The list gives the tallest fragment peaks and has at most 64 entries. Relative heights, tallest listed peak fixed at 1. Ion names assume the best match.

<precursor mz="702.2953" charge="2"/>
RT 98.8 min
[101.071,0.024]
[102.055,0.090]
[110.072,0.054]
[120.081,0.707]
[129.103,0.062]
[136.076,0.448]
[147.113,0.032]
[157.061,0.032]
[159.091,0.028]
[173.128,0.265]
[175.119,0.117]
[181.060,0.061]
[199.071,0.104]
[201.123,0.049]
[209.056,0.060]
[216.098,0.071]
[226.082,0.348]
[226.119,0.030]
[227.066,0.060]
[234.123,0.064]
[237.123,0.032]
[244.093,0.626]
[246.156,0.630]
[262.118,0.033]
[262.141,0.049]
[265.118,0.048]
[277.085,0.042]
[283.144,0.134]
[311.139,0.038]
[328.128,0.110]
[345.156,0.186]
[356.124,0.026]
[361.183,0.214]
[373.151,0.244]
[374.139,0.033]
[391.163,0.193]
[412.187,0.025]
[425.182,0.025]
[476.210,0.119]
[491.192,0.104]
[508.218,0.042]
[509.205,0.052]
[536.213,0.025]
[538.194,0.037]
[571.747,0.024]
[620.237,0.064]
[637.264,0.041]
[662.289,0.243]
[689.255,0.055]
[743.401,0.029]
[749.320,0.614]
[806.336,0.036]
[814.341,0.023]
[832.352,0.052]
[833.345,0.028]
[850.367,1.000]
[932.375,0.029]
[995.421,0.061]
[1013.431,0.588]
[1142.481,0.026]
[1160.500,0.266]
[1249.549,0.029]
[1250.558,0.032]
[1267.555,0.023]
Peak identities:
y(1): 175.119
y(2): 246.156
y(3): 361.183
y(4): 476.210
y(5): 662.289
y(6): 749.320
y(7): 850.367
y(8): 1013.431
y(9): 1160.500
b(2): 244.093
b(3): 391.163
y(7)-H2O: 832.352
y(7)-NH3: 833.345
y(8)-H2O: 995.421
y(9)-H2O: 1142.481
y(9)-H2O^2: 571.747
b(2)-H2O: 226.082
b(2)-NH3: 227.066
b(3)-H2O: 373.151
b(4)-H2O: 536.213
b(5)-H2O: 637.264
a(1): 102.055
a(2): 216.098
internal NF-CO: 234.123
internal YT-CO: 237.123
internal NF: 262.118
internal YT: 265.118
internal FY-CO: 283.144
internal FY: 311.139
internal FYT: 412.187
internal NFY: 425.182
immonium F: 120.081
immonium Y: 136.076
immonium W: 159.091
Proposed sequence: ENFYTSWDDAR
Match confidence: almost certain, 99%
Also possible: n/a
PTMs: none | Matched intensity: 80% | Bond coverage: 9 of 10 | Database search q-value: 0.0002 | From protein: AAEL003110-PA (AaeL_AAEL003110, Q17GD7) | Taxon: Aedes aegypti | Observed mass: 1402.576 Da | Residues the ladder does not order: E1-N2

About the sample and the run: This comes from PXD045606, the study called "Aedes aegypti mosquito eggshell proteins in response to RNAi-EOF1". The specimen is from Aedes aegypti aegypti. Recorded for this sample: material: eggshell from mature ovarian follicles; extract: 6 M guanidine hydrochloride extraction, gel band; time: 4 days after blood meal. The enzyme used for digestion was trypsin. These spectra were measured on Q Exactive Plus.